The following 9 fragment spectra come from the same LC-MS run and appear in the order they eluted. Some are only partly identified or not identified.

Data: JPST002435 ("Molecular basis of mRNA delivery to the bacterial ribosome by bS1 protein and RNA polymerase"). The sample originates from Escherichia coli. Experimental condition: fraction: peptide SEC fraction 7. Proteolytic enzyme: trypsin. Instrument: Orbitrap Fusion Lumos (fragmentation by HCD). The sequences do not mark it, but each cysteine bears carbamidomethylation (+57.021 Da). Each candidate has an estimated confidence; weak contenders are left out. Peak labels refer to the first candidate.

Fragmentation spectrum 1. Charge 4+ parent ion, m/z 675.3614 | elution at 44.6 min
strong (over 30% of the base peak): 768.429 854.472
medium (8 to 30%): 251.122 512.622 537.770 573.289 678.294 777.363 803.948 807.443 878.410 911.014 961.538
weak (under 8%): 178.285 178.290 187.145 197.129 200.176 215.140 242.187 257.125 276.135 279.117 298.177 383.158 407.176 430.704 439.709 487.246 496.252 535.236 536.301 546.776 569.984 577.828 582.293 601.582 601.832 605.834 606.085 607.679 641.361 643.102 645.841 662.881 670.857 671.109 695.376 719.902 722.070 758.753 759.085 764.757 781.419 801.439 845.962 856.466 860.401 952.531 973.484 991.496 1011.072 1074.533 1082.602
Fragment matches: 768.429: y(14)++, 854.472: y(16)++, 803.948: y(15)++, 512.622: y(14)+++, 961.538: y(18)++, 911.014: y(17)++, 807.443: y(22)+++, 777.363: b(6), 251.122: a(2), 678.294: b(5), 878.410: b(7), 860.401: b(7)-H2O, 569.984: y(16)+++, 279.117: b(2), 641.361: y(18)+++, 764.757: y(21)+++, 605.834: y(22)++++, 407.176: b(3), 607.679: y(17)+++, 671.109: p-NH3++++, 536.301: y(15)+++, 670.857: p-H2O++++, 719.902: y(13)++, 662.881: y(12)++, 187.145: internal TI-CO, 606.085: y(22)++++ isotope, 1074.533: b(9)-H2O, 535.236: b(4), 856.466: y(23)+++, 722.070: y(20)+++, 1011.072: y(19)++, 215.140: internal TI, 973.484: b(8)-H2O, 991.496: b(8), 197.129: y(3)++, 1082.602: y(20)++, 845.962: y(16)-NH3++, 257.125: internal QQ, 276.135: internal FQ, 577.828: y(10)++, 952.531: y(18)-H2O++
Proposed peptides: {"MFQQE[Methyl]VTITAPNGLHTRPAAQFVK": "90%"}
Molecular formula: C121H192N34O34S; Mass error: +3.9 ppm; Explained intensity: 79%; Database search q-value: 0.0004; Source protein: Phosphocarrier protein HPr (ptsH, P0AA06); Residues whose order the peaks leave open: G13-L14, H15-Q21, F22-K24

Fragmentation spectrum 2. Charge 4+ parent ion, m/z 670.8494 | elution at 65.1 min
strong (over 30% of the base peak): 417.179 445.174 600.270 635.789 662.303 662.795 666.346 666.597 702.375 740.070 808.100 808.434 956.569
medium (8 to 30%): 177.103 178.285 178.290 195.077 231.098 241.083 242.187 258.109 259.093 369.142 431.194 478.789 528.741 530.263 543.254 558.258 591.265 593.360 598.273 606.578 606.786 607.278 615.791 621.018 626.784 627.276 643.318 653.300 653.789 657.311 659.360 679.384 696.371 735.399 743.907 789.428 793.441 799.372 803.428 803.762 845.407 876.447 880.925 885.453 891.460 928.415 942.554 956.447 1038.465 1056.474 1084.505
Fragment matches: 740.070: y(19)+++, 702.375: y(18)+++, 808.434: y(21)+++ isotope, 666.597: p-NH3++++, 808.100: y(21)+++, 445.174: b(4)-H2O, 956.569: y(8), 666.346: p-H2O++++, 242.187: y(2)-H2O, 659.360: y(17)+++, 735.399: y(13)-NH3++, 241.083: b(2)-H2O, 593.360: y(10)++, 793.441: y(14)++, 743.907: y(13)++, 621.018: y(16)+++, 679.384: y(12)++, 478.789: y(8)++, 558.258: b(5)-H2O, 231.098: a(2), 259.093: b(2), 653.300: b(11)-H2O++
Proposed peptides: {"EEGFIEDFKVEGDTKPE[Methyl]LELTLK": "45%", "EEGFIEDFKVEGDTKPELE[Methyl]LTLK": "40%", "something unlisted": "15%"}
Source protein: Small ribosomal subunit protein uS8 (rpsH, P0A7W9)

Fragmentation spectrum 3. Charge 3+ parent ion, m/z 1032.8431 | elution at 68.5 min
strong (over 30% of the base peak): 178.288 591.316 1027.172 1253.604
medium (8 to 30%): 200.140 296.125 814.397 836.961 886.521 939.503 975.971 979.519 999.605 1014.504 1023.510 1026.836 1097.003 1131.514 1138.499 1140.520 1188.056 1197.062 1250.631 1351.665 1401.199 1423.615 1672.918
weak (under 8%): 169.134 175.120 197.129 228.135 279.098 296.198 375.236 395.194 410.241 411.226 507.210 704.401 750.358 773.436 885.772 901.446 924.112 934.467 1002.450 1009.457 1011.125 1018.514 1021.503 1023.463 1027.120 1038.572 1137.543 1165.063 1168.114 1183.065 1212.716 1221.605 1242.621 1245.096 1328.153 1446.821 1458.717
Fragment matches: 1253.604: b(22)++, 591.316: y(5), 1027.172: p-NH3+++, 1197.062: b(21)++, 1401.199: b(25)++, 1351.665: b(24)++, 1188.056: b(21)-H2O++, 979.519: b(9)-H2O, 1140.520: b(20)++, 1131.514: b(20)-H2O++, 1026.836: p-H2O+++, 296.125: y(2), 1097.003: b(19)++, 395.194: y(3), 296.198: internal PVV, 410.241: internal PVVN, 1023.463: b(18)++, 704.401: y(6), 197.129: internal PV, 1245.096: b(22)-NH3++, 279.098: y(2)-NH3, 169.134: internal PV-CO
Proposed peptides: {"VM[Oxidation]VTSHLGRPTEGEYNEEFSLLPVVNY": "85%", "something unlisted": "15%"}
Molecular formula: C138H210N34O45S; Mass error: +5.3 ppm; Explained intensity: 50%; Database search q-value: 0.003; Source protein: Phosphoglycerate kinase (pgk, Q8XD03); Termini: one end was not made by the enzyme; Residues whose order the peaks leave open: V1-E18, P23-V24, N26-Y27

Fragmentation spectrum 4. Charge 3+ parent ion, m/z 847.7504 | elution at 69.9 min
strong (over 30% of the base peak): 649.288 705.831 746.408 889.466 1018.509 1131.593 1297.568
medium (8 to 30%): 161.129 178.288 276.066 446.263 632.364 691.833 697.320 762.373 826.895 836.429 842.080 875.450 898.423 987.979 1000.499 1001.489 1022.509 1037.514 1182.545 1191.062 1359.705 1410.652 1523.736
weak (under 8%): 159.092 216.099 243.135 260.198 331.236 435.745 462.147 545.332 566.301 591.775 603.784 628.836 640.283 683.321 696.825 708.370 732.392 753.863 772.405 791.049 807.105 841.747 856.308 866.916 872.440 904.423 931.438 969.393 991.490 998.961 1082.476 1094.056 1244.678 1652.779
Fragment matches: nothing assigned
Proposed peptides: no confident match

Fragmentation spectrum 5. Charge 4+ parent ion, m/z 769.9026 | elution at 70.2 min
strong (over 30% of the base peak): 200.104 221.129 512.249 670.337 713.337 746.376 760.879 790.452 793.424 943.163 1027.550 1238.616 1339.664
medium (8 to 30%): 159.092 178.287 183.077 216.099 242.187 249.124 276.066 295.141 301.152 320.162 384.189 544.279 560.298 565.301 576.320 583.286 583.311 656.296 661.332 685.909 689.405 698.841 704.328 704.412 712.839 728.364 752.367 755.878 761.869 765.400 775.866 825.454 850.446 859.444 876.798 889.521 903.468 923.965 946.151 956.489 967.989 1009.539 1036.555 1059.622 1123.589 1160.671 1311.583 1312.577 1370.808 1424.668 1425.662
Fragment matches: 221.129: a(2), 943.163: y(25)+++, 159.092: immonium W, 685.909: y(12)++, 249.124: b(2), 1160.671: y(10), 1370.808: y(12), 765.400: p-NH3++++, 1059.622: y(9), 320.162: b(3), 876.798: y(23)+++
Proposed peptides: {"TFAQDLTNQKGEDAWPITSTTFILIHK isolated at M+1": "55%", "something unlisted": "45%"}

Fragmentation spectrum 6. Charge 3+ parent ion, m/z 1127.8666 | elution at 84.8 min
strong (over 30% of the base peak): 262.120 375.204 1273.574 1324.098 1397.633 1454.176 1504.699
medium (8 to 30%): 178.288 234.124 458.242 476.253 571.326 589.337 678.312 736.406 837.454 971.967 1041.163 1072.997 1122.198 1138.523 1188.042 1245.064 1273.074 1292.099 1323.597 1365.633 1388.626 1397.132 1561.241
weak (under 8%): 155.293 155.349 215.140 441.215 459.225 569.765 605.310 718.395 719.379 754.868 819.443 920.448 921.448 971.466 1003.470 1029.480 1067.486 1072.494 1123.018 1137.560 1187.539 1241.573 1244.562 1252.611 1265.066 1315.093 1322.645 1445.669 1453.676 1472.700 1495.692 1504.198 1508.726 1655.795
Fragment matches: 375.204: b(3), 262.120: b(2), 234.124: a(2), 458.242: b(4)-H2O, 1323.597: y(23)++, 571.326: b(5)-H2O, 1273.074: y(22)++, 1122.198: p-NH3+++, 1397.132: y(24)++, 476.253: b(4), 678.312: y(5), 1072.997: y(18)++ isotope, 589.337: b(5), 736.406: b(6), 837.454: b(7), 1138.523: y(9), 1388.626: y(24)-NH3++, 1188.042: y(20)++ isotope, 1504.198: y(26)++, 1123.018: y(19)++, 215.140: internal IT, 1072.494: y(18)++, 1453.676: y(25)++, 1067.486: y(8), 1495.692: y(26)-NH3++, 569.765: y(9)++, 1322.645: y(11), 1315.093: y(23)-NH3++, 1244.562: y(21)++, 1137.560: b(10), 459.225: b(4)-NH3, 719.379: b(6)-NH3, 971.466: y(16)++, 920.448: y(7), 718.395: b(6)-H2O, 1187.539: y(20)++, 819.443: b(7)-H2O
Proposed peptides: {"NFITLFTGNETSDTWFNAAIAM[Oxidation]NKPW[Dioxidation]SEK": "85%", "something unlisted": "15%"}
Molecular formula: C152H221N37O49S; Mass error: +3.6 ppm; Explained intensity: 45%; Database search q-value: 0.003; Source protein: RNA polymerase sigma factor RpoD (rpoD, P00579); Residues whose order the peaks leave open: N1-F2, S12-D13, T14-A18, A19-I20, N23-K24, P25-K29

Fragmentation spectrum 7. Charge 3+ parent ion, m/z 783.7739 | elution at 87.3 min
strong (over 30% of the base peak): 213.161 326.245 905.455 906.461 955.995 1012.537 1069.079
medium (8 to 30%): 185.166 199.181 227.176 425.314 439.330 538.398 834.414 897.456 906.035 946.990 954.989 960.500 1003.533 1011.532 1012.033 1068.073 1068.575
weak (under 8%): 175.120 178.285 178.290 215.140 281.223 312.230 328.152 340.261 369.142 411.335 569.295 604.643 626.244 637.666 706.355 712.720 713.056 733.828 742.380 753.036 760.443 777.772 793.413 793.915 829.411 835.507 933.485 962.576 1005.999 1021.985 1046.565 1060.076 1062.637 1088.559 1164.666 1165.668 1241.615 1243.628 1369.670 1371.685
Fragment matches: 906.461: y(14)++, 213.161: b(2), 1069.079: y(17)++, 1012.537: y(16)++, 955.995: y(15)++, 326.245: b(3), 185.166: a(2), 897.456: y(14)-H2O++, 439.330: b(4), 538.398: b(5), 960.500: y(7)-H2O, 227.176: internal LI, 1003.533: y(16)-H2O++, 199.181: internal LI-CO, 946.990: y(15)-H2O++, 1060.076: y(17)-H2O++, 411.335: a(4), 1243.628: y(9), 713.056: y(17)+++, 1088.559: y(8)-H2O, 706.355: internal PETLQH, 215.140: internal TL, 175.120: y(1), 777.772: p-H2O+++, 328.152: internal PET, 793.915: y(12)++ isotope, 760.443: y(6), 340.261: internal LII, 793.413: y(12)++, 569.295: internal PETLQ, 1371.685: y(10)
Proposed peptides: {"VLIIVPETLQHQW[Dioxidation]LVEMLR": "85%", "something unlisted": "15%"}
Molecular formula: C108H177N27O29S; Mass error: +3.1 ppm; Explained intensity: 68%; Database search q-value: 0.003; Source protein: RNA polymerase-associated protein RapA (rapA, P60241); Residues whose order the peaks leave open: V1-L2, P6-E7, T8-L9, H11-W13, L14-L18

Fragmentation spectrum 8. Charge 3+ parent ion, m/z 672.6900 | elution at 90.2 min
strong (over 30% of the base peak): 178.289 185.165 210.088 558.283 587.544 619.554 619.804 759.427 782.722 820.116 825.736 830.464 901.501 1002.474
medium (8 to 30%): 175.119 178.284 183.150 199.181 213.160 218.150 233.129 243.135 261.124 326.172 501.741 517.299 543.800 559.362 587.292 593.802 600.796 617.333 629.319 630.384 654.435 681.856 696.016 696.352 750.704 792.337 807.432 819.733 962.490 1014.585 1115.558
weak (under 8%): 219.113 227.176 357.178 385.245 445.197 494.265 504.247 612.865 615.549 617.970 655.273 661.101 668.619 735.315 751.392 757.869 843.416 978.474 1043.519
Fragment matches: nothing assigned
Proposed peptides: no reliable match

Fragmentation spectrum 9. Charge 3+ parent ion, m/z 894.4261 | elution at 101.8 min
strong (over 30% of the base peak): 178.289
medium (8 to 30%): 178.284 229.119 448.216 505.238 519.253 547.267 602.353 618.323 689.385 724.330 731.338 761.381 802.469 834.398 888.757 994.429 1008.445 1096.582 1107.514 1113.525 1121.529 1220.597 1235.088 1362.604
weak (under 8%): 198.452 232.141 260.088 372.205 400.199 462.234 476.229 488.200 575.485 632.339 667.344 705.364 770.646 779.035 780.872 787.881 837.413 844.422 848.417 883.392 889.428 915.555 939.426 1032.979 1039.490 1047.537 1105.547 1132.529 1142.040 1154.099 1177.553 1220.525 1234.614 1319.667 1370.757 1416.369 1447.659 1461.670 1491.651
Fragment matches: 994.429: y(9), 505.238: y(5), 1220.597: y(11), 888.757: p-NH3+++, 834.398: y(8), 547.267: b(5), 1107.514: y(10), 618.323: y(6), 448.216: y(4), 1362.604: b(13), 400.199: b(4), 232.141: y(2), 1461.670: b(14), 1319.667: y(12), 476.229: internal AAWF, 372.205: a(4), 1132.529: y(21)-H2O++
Proposed peptides: {"AAAWFAE[Methyl]EDTGAQVLLCSEIGSEGR": "30%", "AAAWFAEE[Methyl]DTGAQVLLCSEIGSEGR": "25%", "AAAWFAEED[Methyl]TGAQVLLCSEIGSEGR": "10%", "AAAWFAEEDTGAQVLLCSE[Methyl]IGSEGR": "10%", "something unlisted": "25%"}